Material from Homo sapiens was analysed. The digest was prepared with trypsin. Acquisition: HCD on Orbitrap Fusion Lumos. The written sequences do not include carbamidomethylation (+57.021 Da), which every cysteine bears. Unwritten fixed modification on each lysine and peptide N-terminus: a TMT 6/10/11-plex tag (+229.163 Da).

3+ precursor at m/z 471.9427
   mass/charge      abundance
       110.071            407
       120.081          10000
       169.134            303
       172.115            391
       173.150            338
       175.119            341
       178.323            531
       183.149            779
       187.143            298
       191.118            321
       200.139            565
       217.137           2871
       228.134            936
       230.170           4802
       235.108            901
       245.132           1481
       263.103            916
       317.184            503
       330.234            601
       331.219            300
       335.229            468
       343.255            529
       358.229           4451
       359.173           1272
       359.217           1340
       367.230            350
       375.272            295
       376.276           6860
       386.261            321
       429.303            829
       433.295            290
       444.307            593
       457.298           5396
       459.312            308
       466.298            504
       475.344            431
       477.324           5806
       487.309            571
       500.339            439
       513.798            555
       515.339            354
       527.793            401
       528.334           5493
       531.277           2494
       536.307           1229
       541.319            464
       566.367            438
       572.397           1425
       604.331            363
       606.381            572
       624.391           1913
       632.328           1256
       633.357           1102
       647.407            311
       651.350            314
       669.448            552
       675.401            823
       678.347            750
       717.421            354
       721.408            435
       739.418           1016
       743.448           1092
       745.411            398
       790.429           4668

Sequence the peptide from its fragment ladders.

Precursor record: m/z 471.9427 | charge 3+ | neutral mass 1412.806 Da.

Reading the y ions from the C-terminus, with water plus a proton (19.018) as the start:
y1 376.276: +357.258 = K(+229.16)
y2 477.324: +101.048 = T
y3 624.391: +147.067 = F
y4 739.418: +115.027 = D
From the final y ion to the whole peptide (MH+): 674.40 = a gap, left open

b ladder (N-terminus first), start = proton (1.007):
b1 358.229: +357.222 = Q with the terminal +229.16
b2 457.298: +99.069 = V
b3 528.334: +71.036 = A
b4 675.401: +147.067 = F
b5 790.429: +115.028 = D
Taking water and the last b ion from MH+ leaves 605.37 = a gap, left open

So the match is QVAFDFTK, and its mass works out to 1412.807 Da.

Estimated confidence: 0.99
Annotation: 120.08 = F immonium, 376.28 = y1, 477.32 = y2, 528.33 = b3, 457.30 = b2, 230.17 = whole tag, 790.43 = b5, 358.23 = b1, 624.39 = y3, 739.42 = y4, 263.10 = internal FD, 235.11 = internal FD-28, 429.30 = a2, 675.40 = b4, 330.23 = a1, 606.38 = y3-18, 500.34 = a3, 721.41 = y4-18, 647.41 = a4, 459.31 = y2-18